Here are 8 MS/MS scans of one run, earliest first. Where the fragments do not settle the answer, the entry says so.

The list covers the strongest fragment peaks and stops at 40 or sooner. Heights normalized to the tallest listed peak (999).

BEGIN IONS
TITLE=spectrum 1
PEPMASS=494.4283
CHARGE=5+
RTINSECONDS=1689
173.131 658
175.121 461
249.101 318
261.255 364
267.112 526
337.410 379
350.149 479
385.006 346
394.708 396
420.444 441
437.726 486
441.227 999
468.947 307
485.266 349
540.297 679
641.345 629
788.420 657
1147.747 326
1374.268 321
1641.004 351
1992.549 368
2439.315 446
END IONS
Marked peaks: 175.121 [y1+ +R] | 441.227 [y3+ +HE] | 540.297 [y4+ +V] | 641.345 [y5+ +T] | 788.420 [y6+ +F] | 394.708 [y6++] | 267.112 [b2+ +EH] | 249.101 [b2-H2O+] | 350.149 [b3-H2O+]
Best candidate: EHTYGQAGSQHEEPEFTVHER (prob. 90%)

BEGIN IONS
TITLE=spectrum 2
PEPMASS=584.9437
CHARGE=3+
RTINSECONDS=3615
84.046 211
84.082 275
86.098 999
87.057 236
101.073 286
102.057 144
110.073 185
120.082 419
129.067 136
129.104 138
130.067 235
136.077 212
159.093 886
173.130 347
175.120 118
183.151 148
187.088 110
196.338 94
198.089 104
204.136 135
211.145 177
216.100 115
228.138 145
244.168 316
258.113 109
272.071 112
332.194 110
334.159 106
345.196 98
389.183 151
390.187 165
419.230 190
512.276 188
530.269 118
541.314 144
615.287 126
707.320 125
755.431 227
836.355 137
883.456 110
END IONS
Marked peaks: 204.136 [y2+ +GK] | 332.194 [y3+ +Q] | 419.230 [y4+ +S] | 707.320 [y6+ +C[Carbamidomethyl]Q] | 836.355 [y7+ +E] | 258.113 [b2+ +QE] | 129.104 [y1-H2O+] | 530.269 [y5-NH3+] | 615.287 [b5-NH3+] | 101.073 [a1+] | 198.089 [internal-QS-H2O] | 216.100 [internal-QS] | 228.138 [internal-IN] | 334.159 [internal-FW] | 84.046 [E-H2O immonium] | 84.082 [K-NH3 immonium] | 86.098 [L/I immonium] | 87.057 [N immonium] | 102.057 [E immonium] | 120.082 [F immonium] | 159.093 [W immonium]
Best candidate: QEINFWVEC[Carbamidomethyl]QSQGK (prob. 90%)

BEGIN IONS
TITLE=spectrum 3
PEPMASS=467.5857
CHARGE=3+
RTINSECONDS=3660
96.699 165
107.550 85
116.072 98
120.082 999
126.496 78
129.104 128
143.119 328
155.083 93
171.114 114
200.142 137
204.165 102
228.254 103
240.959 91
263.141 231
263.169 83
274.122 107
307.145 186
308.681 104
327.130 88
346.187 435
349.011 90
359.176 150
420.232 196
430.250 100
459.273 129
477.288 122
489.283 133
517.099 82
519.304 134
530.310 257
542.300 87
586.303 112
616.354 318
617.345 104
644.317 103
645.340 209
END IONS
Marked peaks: 346.187 [y3+ +GNR] | 459.273 [y4+ +L] | 530.310 [y5+ +A] | 645.340 [y6+ +D] | 586.303 [b6+] | 200.142 [a2+] | 359.176 [internal-PGFG] | 120.082 [F immonium]
Best candidate: QVPGFGVADALGNR (prob. 90%)

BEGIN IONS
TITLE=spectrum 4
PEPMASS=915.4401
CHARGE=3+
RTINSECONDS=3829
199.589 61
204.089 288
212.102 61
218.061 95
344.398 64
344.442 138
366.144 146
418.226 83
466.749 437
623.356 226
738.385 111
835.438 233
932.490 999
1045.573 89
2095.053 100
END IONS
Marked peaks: 623.356 [y5+] | 738.385 [y6+ +D] | 835.438 [y7+ +P] | 418.226 [y7++] | 932.490 [y8+ +P] | 466.749 [y8++] | 1045.573 [y9+ +L] | 218.061 [b2+ +GC[Carbamidomethyl]]
Best candidate: GC[Carbamidomethyl]WTGPPAGQTQSNADALPPDYSVVR (prob. 60%)

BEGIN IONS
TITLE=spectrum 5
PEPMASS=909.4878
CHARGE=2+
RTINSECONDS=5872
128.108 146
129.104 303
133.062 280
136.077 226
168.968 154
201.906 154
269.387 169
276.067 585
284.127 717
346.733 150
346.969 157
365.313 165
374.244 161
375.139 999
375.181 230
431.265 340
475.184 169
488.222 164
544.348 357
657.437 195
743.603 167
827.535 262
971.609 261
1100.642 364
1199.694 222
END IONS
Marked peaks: 374.244 [y3+ +NLK] | 431.265 [y4+ +G] | 544.348 [y5+ +L] | 657.437 [y6+ +L] | 827.535 [y8+ +GL] | 971.609 [y10+ +GS] | 1100.642 [y11+ +E] | 1199.694 [y12+ +V] | 276.067 [b2+ +DC[Carbamidomethyl]] | 375.139 [b3+ +V] | 488.222 [b4+ +L] | 129.104 [y1-H2O+]
Best candidate: DC[Carbamidomethyl]VLMVEGSGLLLGNLK (prob. 99%)

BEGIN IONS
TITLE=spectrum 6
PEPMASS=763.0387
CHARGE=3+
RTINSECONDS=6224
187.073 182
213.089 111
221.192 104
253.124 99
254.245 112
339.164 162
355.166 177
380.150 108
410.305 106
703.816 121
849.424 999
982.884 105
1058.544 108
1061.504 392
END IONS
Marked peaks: 849.424 [y7+] | 1061.504 [y9+ +PD] | 187.073 [b2+ +DA] | 355.166 [b4-H2O+] | 213.089 [internal-PD]
Best candidate: DAVSVVDTYLYPDPEDVFSR (prob. 60%)

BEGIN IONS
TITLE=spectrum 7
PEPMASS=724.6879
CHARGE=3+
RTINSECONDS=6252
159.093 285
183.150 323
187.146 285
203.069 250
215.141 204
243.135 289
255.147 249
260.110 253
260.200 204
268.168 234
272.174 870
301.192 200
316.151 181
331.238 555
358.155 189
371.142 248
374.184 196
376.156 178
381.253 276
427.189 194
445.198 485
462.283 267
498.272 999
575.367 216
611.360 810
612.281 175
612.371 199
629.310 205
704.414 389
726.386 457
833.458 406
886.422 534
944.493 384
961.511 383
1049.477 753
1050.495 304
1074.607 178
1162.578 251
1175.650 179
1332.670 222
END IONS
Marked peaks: none made
Best candidate: no reliable match

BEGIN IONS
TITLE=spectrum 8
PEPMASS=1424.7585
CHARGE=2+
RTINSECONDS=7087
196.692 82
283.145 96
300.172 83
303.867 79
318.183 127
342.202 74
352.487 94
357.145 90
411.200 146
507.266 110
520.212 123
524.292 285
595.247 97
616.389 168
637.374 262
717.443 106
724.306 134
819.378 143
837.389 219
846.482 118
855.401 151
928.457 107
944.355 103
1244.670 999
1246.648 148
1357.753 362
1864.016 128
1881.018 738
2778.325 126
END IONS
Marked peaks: 616.389 [y5+] | 717.443 [y6+ +T] | 846.482 [y7+ +E] | 1244.670 [y11+] | 1357.753 [y12+ +I] | 1881.018 [y17+] | 595.247 [b6+] | 855.401 [b8+ +FL] | 1864.016 [y17-NH3+] | 357.145 [b4-H2O+] | 520.212 [b5-H2O+] | 724.306 [b7-H2O+] | 837.389 [b8-H2O+] | 283.145 [internal-PAN] | 300.172 [internal-WL] | 318.183 [internal-GFL] | 524.292 [internal-PANQI] | 637.374 [internal-PANQII]
Best candidate: DTGTYGFLLPANQIIPTAEETWLGLK (prob. 90%)

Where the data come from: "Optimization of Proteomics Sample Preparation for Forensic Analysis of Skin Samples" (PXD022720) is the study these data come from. Species sampled: Homo sapiens. Proteolysis: trypsin. Acquired on Q Exactive.